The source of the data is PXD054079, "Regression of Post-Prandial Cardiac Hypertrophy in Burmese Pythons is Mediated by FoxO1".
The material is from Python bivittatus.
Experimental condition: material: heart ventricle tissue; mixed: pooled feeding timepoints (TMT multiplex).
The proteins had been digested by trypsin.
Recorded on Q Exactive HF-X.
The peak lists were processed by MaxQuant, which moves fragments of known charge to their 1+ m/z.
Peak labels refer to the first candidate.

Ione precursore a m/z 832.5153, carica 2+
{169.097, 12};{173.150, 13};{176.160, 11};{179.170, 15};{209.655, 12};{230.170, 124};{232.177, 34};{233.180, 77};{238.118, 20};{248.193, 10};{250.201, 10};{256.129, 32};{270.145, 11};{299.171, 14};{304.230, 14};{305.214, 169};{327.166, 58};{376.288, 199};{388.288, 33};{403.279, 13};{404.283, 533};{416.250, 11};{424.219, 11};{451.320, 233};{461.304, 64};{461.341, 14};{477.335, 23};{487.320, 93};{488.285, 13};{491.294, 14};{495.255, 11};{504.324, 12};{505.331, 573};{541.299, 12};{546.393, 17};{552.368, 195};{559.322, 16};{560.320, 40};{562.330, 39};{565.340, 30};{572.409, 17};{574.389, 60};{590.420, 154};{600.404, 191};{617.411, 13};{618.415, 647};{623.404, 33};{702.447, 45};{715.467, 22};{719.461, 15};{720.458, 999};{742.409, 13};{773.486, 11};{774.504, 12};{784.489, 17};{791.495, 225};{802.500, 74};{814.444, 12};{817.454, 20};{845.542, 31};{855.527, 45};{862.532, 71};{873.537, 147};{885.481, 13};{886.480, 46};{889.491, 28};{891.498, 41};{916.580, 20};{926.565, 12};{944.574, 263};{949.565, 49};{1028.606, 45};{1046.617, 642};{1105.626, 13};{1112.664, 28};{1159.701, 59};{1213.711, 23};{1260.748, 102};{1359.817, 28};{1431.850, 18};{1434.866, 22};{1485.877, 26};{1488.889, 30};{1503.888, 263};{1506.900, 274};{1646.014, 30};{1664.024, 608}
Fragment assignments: [(451.320, "y(1) +K[TMTpro]"), (552.368, "y(2) +T"), (623.404, "y(3) +A"), (720.458, "y(4) +P"), (791.495, "y(5) +A"), (862.532, "y(6) +A"), (949.565, "y(7) +S"), (1046.617, "y(8) +P"), (1159.701, "y(9) +L"), (1260.748, "y(10) +T"), (404.283, "b(1) +[TMTpro]-V"), (505.331, "b(2) +T"), (618.415, "b(3) +L"), (715.467, "b(4) +P"), (802.500, "b(5) +S"), (873.537, "b(6) +A"), (944.574, "b(7) +A"), (1112.664, "b(9) +PA"), (1213.711, "b(10) +T"), (702.447, "y(4)-18"), (773.486, "y(5)-18"), (1028.606, "y(8)-18"), (487.320, "b(2)-18"), (600.404, "b(3)-18"), (784.489, "b(5)-18"), (855.527, "b(6)-18"), (926.565, "b(7)-18"), (376.288, "a(1)"), (477.335, "a(2)"), (590.420, "a(3)"), (774.504, "a(5)"), (845.542, "a(6)"), (916.580, "a(7)"), (1664.024, "prec"), (169.097, "int AP"), (238.118, "int PSA-18"), (256.129, "int PSA"), (270.145, "int PAT"), (327.166, "int PSAA"), (424.219, "int PSAAP"), (495.255, "int PSAAPA"), (305.214, "tag ion")]
Peptide call: [TMTpro]-VTLPSAAPATK[TMTpro]
Estimated confidence: firm, 99%
Runners-up: nothing close
Modified residues: a TMTpro tag on the N-terminus and a TMTpro tag on K11 | Theoretical neutral mass: 1663.0166 Da | From protein: Elongation factor 1-delta (EEF1D, A0A9F5ITG7) | Order not shown by the fragments: none